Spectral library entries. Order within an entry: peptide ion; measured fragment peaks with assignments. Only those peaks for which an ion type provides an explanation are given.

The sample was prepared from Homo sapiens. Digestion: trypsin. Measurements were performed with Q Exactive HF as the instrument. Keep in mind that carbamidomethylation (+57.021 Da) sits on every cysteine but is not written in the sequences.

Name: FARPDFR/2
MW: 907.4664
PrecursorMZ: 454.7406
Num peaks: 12
112.087 4 imm. R-NH3
120.081 47 imm. F
158.092 4 y1-NH3+
175.119 21 y1+
191.117 13 a2+
219.111 3 b2+
305.159 5 y2-NH3+
322.187 100 y2+
375.214 5 b3+
534.268 7 y4+
587.294 61 b5+
744.377 5 y6-NH3+
ID confidence: probable